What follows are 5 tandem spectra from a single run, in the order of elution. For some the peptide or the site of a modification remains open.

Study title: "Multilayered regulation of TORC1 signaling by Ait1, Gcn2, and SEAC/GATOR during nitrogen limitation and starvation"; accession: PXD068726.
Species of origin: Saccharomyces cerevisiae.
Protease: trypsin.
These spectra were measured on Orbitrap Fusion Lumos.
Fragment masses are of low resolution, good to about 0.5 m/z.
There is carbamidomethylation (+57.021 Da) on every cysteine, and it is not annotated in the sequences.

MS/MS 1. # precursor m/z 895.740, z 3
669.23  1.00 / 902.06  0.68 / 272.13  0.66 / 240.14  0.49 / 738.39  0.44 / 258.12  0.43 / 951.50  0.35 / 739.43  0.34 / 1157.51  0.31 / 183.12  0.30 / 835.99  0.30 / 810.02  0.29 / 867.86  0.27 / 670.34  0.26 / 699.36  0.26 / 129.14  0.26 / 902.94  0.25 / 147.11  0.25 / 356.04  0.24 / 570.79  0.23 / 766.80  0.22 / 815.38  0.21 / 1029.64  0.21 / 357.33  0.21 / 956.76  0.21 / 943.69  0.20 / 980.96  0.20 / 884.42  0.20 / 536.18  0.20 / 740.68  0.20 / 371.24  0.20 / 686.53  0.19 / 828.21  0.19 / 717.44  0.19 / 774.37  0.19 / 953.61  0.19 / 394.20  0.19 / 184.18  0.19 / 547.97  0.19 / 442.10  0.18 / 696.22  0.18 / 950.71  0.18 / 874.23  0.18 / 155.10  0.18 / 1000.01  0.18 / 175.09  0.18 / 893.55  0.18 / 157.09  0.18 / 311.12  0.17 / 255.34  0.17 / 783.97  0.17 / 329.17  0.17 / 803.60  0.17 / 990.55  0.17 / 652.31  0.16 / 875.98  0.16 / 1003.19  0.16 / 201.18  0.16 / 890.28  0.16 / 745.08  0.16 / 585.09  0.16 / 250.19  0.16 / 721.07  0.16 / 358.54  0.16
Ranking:
* SS[Phospho]TVTAGTPSSSSSIQYKS[Phospho]PSNVPR (very low)
* S[Phospho]STVTAGTPSSSSSIQYKS[Phospho]PSNVPR (very low)
* SST[Phospho]VTAGTPSSSSSIQYKS[Phospho]PSNVPR (very low)
Precursor neutral mass: 2684.198 Da
Fragment assignments for the leading candidate:
669.23  1.00 y6 / 902.06  0.68 y17-H3PO4++ or y16++ / 272.13  0.66 y2 / 240.14  0.49 ? / 738.39  0.44 y7-H3PO4 / 258.12  0.43 b3-H3PO4 / 951.50  0.35 ? / 739.43  0.34 ? / 1157.51  0.31 y10-H3PO4 / 183.12  0.30 ? / 835.99  0.30 ? / 810.02  0.29 y15-H3PO4++ / 867.86  0.27 ? / 670.34  0.26 y6 M+1 / 699.36  0.26 ? / 129.14  0.26 ? / 902.94  0.25 ? / 147.11  0.25 ? / 356.04  0.24 b3 / 570.79  0.23 ? / 766.80  0.22 ? / 815.38  0.21 y14++ / 1029.64  0.21 ? / 357.33  0.21 ? / 956.76  0.21 ? / 943.69  0.20 ? / 980.96  0.20 y19-H3PO4++ / 884.42  0.20 ? / 536.18  0.20 ? / 740.68  0.20 ? / 371.24  0.20 y3 / 686.53  0.19 ? / 828.21  0.19 ? / 717.44  0.19 ? / 774.37  0.19 ? / 953.61  0.19 ? / 394.20  0.19 ? / 184.18  0.19 ? / 547.97  0.19 ? / 442.10  0.18 ? / 696.22  0.18 ? / 950.71  0.18 ? / 874.23  0.18 ? / 155.10  0.18 ? / 1000.01  0.18 b19-H2O++ / 175.09  0.18 y1 / 893.55  0.18 ? / 157.09  0.18 y1-H2O or b2-H3PO4 / 311.12  0.17 ? / 255.34  0.17 ? / 783.97  0.17 ? / 329.17  0.17 ? / 803.60  0.17 ? / 990.55  0.17 ? / 652.31  0.16 y6-NH3 / 875.98  0.16 ? / 1003.19  0.16 ? / 201.18  0.16 ? / 890.28  0.16 ? / 745.08  0.16 ? / 585.09  0.16 ? / 250.19  0.16 ? / 721.07  0.16 ? / 358.54  0.16 ?

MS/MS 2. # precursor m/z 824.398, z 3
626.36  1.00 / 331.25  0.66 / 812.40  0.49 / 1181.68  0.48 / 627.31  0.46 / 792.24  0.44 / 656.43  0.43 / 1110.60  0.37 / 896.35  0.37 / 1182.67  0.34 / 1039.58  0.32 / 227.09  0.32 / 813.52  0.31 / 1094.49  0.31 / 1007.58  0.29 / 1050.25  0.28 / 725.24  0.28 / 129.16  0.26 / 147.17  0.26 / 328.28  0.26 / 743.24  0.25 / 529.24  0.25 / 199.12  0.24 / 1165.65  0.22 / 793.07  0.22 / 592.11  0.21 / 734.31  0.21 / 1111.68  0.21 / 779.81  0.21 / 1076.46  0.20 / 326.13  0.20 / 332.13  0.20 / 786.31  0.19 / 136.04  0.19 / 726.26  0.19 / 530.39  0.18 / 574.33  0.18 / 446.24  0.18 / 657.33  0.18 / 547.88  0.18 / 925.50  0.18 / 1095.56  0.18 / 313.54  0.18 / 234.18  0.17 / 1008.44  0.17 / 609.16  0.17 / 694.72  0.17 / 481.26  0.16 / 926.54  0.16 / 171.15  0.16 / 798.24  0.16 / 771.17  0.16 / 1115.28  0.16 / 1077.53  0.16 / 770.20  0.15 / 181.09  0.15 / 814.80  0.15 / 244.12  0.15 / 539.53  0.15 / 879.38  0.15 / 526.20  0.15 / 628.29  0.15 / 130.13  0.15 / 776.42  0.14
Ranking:
* TNVTHNNDPSTS[Phospho]PTISVPPGVTR (low)
* TNVTHNNDPSTSPT[Phospho]ISVPPGVTR (very low)
* TNVTHNNDPS[Phospho]TSPTISVPPGVTR (very low)
* TNVTHNNDPST[Phospho]SPTISVPPGVTR (very low)
Source protein: SWI5-dependent HO expression protein 3 (SHE3, P38272); Precursor neutral mass: 2470.172 Da
Fragment assignments for the leading candidate:
626.36  1.00 y6 / 331.25  0.66 ? / 812.40  0.49 y8 / 1181.68  0.48 ? / 627.31  0.46 y6 M+1 / 792.24  0.44 ? / 656.43  0.43 ? / 1110.60  0.37 ? / 896.35  0.37 b8 / 1182.67  0.34 ? / 1039.58  0.32 ? / 227.09  0.32 ? / 813.52  0.31 y8 M+1 / 1094.49  0.31 ? / 1007.58  0.29 ? / 1050.25  0.28 ? / 725.24  0.28 b14-H3PO4++ or y7 / 129.16  0.26 ? / 147.17  0.26 ? / 328.28  0.26 ? / 743.24  0.25 ? / 529.24  0.25 y5 / 199.12  0.24 ? / 1165.65  0.22 ? / 793.07  0.22 ? / 592.11  0.21 ? / 734.31  0.21 ? / 1111.68  0.21 ? / 779.81  0.21 ? / 1076.46  0.20 ? / 326.13  0.20 ? / 332.13  0.20 ? / 786.31  0.19 ? / 136.04  0.19 ? / 726.26  0.19 ? / 530.39  0.18 ? / 574.33  0.18 ? / 446.24  0.18 ? / 657.33  0.18 ? / 547.88  0.18 ? / 925.50  0.18 y9 / 1095.56  0.18 ? / 313.54  0.18 ? / 234.18  0.17 ? / 1008.44  0.17 ? / 609.16  0.17 ? / 694.72  0.17 ? / 481.26  0.16 ? / 926.54  0.16 ? / 171.15  0.16 ? / 798.24  0.16 ? / 771.17  0.16 ? / 1115.28  0.16 ? / 1077.53  0.16 ? / 770.20  0.15 ? / 181.09  0.15 ? / 814.80  0.15 ? / 244.12  0.15 ? / 539.53  0.15 ? / 879.38  0.15 ? / 526.20  0.15 ? / 628.29  0.15 ? / 130.13  0.15 ? / 776.42  0.14 ?

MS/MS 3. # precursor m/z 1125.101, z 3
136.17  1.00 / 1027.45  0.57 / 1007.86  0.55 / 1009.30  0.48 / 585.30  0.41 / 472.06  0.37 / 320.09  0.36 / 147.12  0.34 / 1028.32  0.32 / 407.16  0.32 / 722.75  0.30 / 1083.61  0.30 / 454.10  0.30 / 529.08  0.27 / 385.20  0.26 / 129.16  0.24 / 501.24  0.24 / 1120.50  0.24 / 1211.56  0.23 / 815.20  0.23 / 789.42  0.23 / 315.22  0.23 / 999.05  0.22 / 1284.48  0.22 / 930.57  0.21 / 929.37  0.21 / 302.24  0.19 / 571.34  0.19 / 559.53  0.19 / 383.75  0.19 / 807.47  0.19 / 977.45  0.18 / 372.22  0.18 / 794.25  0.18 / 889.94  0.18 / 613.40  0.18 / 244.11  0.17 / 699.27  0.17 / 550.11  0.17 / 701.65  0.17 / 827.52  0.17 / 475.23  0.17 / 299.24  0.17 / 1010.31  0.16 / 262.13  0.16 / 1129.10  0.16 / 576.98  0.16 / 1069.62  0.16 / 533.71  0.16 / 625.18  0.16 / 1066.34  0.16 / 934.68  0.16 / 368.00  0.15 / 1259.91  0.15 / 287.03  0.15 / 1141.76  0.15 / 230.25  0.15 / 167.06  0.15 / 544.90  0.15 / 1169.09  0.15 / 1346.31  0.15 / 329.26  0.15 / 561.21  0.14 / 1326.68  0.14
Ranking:
* SS[Phospho]YSSTYYENALT[Phospho]DDDNDDKDNDISHTK (very low)
* S[Phospho]SYSSTYYENALT[Phospho]DDDNDDKDNDISHTK (very low)
* SSYS[Phospho]STYYENALT[Phospho]DDDNDDKDNDISHTK (very low)
* SS[Phospho]YSSTYY[Phospho]ENALTDDDNDDKDNDISHTK (very low)
Precursor neutral mass: 3372.281 Da
Fragment assignments for the leading candidate:
136.17  1.00 imm Y / 1027.45  0.57 ? / 1007.86  0.55 y26-H3PO4+++ or y18-H3PO4++ / 1009.30  0.48 ? / 585.30  0.41 y5 / 472.06  0.37 y4 / 320.09  0.36 b3-H3PO4 / 147.12  0.34 y1 / 1028.32  0.32 ? / 407.16  0.32 b4-H3PO4 / 722.75  0.30 ? / 1083.61  0.30 ? / 454.10  0.30 ? / 529.08  0.27 ? / 385.20  0.26 y3 / 129.16  0.24 y1-H2O / 501.24  0.24 ? / 1120.50  0.24 ? / 1211.56  0.23 ? / 815.20  0.23 ? / 789.42  0.23 ? / 315.22  0.23 ? / 999.05  0.22 ? / 1284.48  0.22 ? / 930.57  0.21 ? / 929.37  0.21 y8 / 302.24  0.19 ? / 571.34  0.19 ? / 559.53  0.19 ? / 383.75  0.19 ? / 807.47  0.19 y14-H2O++ or y21-H3PO4+++ / 977.45  0.18 ? / 372.22  0.18 ? / 794.25  0.18 ? / 889.94  0.18 ? / 613.40  0.18 ? / 244.11  0.17 ? / 699.27  0.17 ? / 550.11  0.17 ? / 701.65  0.17 ? / 827.52  0.17 ? / 475.23  0.17 ? / 299.24  0.17 ? / 1010.31  0.16 ? / 262.13  0.16 ? / 1129.10  0.16 y20-H3PO4++ / 576.98  0.16 ? / 1069.62  0.16 ? / 533.71  0.16 ? / 625.18  0.16 ? / 1066.34  0.16 ? / 934.68  0.16 ? / 368.00  0.15 ? / 1259.91  0.15 y21++ / 287.03  0.15 ? / 1141.76  0.15 ? / 230.25  0.15 ? / 167.06  0.15 ? / 544.90  0.15 y14+++ / 1169.09  0.15 ? / 1346.31  0.15 b23-H3PO4++ / 329.26  0.15 ? / 561.21  0.14 ? / 1326.68  0.14 ?

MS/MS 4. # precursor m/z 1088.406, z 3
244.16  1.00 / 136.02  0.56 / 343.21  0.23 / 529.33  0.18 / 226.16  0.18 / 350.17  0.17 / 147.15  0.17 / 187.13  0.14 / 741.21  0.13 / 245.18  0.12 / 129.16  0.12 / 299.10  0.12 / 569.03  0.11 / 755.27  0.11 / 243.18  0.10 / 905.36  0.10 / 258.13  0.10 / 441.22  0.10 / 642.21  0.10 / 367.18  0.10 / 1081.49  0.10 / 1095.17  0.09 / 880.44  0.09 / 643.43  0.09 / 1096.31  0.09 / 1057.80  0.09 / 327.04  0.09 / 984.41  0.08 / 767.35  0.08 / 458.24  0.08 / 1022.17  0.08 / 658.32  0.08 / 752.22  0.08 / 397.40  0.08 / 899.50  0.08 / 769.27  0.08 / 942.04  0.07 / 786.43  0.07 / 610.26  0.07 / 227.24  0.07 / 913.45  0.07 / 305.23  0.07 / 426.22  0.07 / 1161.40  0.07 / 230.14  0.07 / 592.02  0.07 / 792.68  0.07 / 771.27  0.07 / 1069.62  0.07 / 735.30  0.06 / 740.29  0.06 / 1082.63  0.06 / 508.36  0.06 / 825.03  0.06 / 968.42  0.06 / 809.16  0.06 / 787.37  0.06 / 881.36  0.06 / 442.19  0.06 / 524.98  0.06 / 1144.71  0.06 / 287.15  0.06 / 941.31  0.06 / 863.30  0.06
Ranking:
* GEYYNQDNNDGLEEDES[Phospho]ES[Phospho]EQEADVPK (fairly high)
* GEYY[Phospho]NQDNNDGLEEDESES[Phospho]EQEADVPK (very low)
Modified residues: phosphorylation on S17 and phosphorylation on S19; Elemental formula: C126H185N33O65P2; Source protein: FK506-binding protein 4 (FPR4, Q06205); Precursor neutral mass: 3262.196 Da
Fragment assignments for the leading candidate:
244.16  1.00 y2 / 136.02  0.56 imm Y / 343.21  0.23 y3 / 529.33  0.18 y5 / 226.16  0.18 y2-H2O / 350.17  0.17 b3 / 147.15  0.17 y1 / 187.13  0.14 b2 / 741.21  0.13 ? / 245.18  0.12 ? / 129.16  0.12 y1-H2O / 299.10  0.12 ? / 569.03  0.11 ? / 755.27  0.11 b6 / 243.18  0.10 ? / 905.36  0.10 ? / 258.13  0.10 ? / 441.22  0.10 y4-NH3 / 642.21  0.10 ? / 367.18  0.10 ? / 1081.49  0.10 b9-NH3 / 1095.17  0.09 ? / 880.44  0.09 ? / 643.43  0.09 ? / 1096.31  0.09 ? / 1057.80  0.09 ? / 327.04  0.09 ? / 984.41  0.08 b8 / 767.35  0.08 ? / 458.24  0.08 y4 / 1022.17  0.08 ? / 658.32  0.08 y6 / 752.22  0.08 ? / 397.40  0.08 ? / 899.50  0.08 ? / 769.27  0.08 ? / 942.04  0.07 ? / 786.43  0.07 y7 / 610.26  0.07 b5-NH3 / 227.24  0.07 ? / 913.45  0.07 ? / 305.23  0.07 ? / 426.22  0.07 ? / 1161.40  0.07 ? / 230.14  0.07 ? / 592.02  0.07 ? / 792.68  0.07 ? / 771.27  0.07 ? / 1069.62  0.07 ? / 735.30  0.06 ? / 740.29  0.06 ? / 1082.63  0.06 b9-NH3 M+1 / 508.36  0.06 ? / 825.03  0.06 ? / 968.42  0.06 ? / 809.16  0.06 ? / 787.37  0.06 ? / 881.36  0.06 ? / 442.19  0.06 ? / 524.98  0.06 ? / 1144.71  0.06 ? / 287.15  0.06 ? / 941.31  0.06 ? / 863.30  0.06 ?

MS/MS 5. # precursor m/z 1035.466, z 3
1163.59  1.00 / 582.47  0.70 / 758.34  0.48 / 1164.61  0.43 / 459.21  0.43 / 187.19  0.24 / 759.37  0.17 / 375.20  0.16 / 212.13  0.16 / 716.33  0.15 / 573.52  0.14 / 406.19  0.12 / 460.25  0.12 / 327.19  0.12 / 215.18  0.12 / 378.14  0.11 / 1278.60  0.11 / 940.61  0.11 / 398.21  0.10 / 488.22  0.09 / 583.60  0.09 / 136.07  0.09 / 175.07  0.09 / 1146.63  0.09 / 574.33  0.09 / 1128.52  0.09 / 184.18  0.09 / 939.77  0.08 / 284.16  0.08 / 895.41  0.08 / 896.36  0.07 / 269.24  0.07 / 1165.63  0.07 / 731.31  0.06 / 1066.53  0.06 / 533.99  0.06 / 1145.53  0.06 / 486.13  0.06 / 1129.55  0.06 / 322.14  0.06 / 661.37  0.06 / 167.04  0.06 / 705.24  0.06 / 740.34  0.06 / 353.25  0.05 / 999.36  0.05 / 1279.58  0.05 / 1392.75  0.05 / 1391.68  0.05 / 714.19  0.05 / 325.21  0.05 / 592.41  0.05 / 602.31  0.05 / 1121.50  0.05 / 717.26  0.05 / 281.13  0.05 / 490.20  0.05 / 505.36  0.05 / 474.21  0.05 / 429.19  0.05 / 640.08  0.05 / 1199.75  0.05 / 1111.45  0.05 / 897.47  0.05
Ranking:
* TLS[Phospho]NPNDFQEPNYLLDPGNHPSDHFR (medium)
* T[Phospho]LSNPNDFQEPNYLLDPGNHPSDHFR (very low)
* TLSNPNDFQEPNY[Phospho]LLDPGNHPSDHFR (very low)
Source protein: Dihydrosphingosine 1-phosphate phosphatase LCB3 (LCB3, P47013); Precursor neutral mass: 3103.376 Da
Fragment assignments for the leading candidate:
1163.59  1.00 y10 / 582.47  0.70 y10++ / 758.34  0.48 y6 / 1164.61  0.43 y10 M+1 / 459.21  0.43 y3 / 187.19  0.24 a2 / 759.37  0.17 y6 M+1 / 375.20  0.16 ? / 212.13  0.16 ? / 716.33  0.15 ? / 573.52  0.14 ? / 406.19  0.12 ? / 460.25  0.12 y3 M+1 / 327.19  0.12 ? / 215.18  0.12 b2 / 378.14  0.11 ? / 1278.60  0.11 y11 / 940.61  0.11 ? / 398.21  0.10 b4-H3PO4 / 488.22  0.09 ? / 583.60  0.09 ? / 136.07  0.09 imm Y / 175.07  0.09 y1 / 1146.63  0.09 y10-NH3 / 574.33  0.09 y4 / 1128.52  0.09 b10-H3PO4 / 184.18  0.09 ? / 939.77  0.08 ? / 284.16  0.08 b3-H3PO4 / 895.41  0.08 y7 / 896.36  0.07 ? / 269.24  0.07 ? / 1165.63  0.07 ? / 731.31  0.06 ? / 1066.53  0.06 y9 / 533.99  0.06 y9++ / 1145.53  0.06 y10-H2O / 486.13  0.06 ? / 1129.55  0.06 b10-H3PO4 M+1 / 322.14  0.06 y2 / 661.37  0.06 y5 / 167.04  0.06 ? / 705.24  0.06 ? / 740.34  0.06 y6-H2O / 353.25  0.05 ? / 999.36  0.05 ? / 1279.58  0.05 y11 M+1 / 1392.75  0.05 ? / 1391.68  0.05 y12 / 714.19  0.05 ? / 325.21  0.05 ? / 592.41  0.05 ? / 602.31  0.05 ? / 1121.50  0.05 ? / 717.26  0.05 ? / 281.13  0.05 ? / 490.20  0.05 ? / 505.36  0.05 y8++ / 474.21  0.05 ? / 429.19  0.05 ? / 640.08  0.05 ? / 1199.75  0.05 y20++ / 1111.45  0.05 ? / 897.47  0.05 ?